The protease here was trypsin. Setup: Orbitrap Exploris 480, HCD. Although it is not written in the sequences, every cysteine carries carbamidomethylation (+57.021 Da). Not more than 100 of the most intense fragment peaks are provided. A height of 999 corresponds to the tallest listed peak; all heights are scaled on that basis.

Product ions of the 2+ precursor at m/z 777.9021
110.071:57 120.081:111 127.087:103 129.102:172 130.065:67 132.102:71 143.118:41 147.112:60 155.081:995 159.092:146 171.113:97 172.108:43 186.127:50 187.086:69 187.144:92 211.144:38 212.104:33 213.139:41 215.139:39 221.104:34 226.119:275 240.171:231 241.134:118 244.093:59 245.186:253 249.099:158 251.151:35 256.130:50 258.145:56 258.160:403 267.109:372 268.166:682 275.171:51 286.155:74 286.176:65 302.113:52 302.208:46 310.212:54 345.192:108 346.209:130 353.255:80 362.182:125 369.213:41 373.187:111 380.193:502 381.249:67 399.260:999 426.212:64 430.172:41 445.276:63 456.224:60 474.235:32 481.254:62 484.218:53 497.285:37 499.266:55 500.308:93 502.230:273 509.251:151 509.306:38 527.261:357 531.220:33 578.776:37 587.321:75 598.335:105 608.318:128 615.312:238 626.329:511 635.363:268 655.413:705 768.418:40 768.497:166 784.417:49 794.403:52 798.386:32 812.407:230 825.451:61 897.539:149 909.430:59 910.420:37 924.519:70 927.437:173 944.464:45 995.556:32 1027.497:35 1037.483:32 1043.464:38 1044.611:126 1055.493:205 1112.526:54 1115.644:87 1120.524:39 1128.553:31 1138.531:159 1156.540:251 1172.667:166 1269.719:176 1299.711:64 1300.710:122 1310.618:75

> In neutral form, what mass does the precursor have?
Evaluating 2 × (m/z − 1.00728) gives 1553.790 Da.

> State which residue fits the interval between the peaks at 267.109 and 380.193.
The gap is 113.084, which matches leucine or isoleucine (L/I), residue mass 113.084.

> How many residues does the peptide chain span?
Length: 13 residues.

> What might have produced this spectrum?
EHIFVWDQTPGLI (confidence 0.99)

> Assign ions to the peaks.
132.10 y1, 245.19 y2, 302.21 y3, 399.26 y4, 500.31 y5, 267.11 b2, 380.19 b3, 527.26 b4, 626.33 b5, 812.41 b6, 927.44 b7, 1055.49 b8, 1156.54 b9, 578.78 b9^2+, 1310.62 b11, 381.25 y4-H2O, 249.10 b2-H2O, 362.18 b3-H2O, 509.25 b4-H2O, 608.32 b5-H2O, 794.40 b6-H2O, 909.43 b7-H2O, 1037.48 b8-H2O, 1138.53 b9-H2O, 499.27 a4, 598.34 a5, 784.42 a6, 1027.50 a8, 1128.55 a9, 256.13 internal TPG, 268.17 internal PGL, 369.21 internal TPGL, 430.17 internal WDQ, 497.29 internal HIFV, 531.22 internal WDQT, 110.07 imm. H, 120.08 imm. F, 159.09 imm. W

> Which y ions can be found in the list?
y1, y2, y3, y4 and y5.

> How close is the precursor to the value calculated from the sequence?
m/z (calc) = 777.9012; error = +1.2 ppm.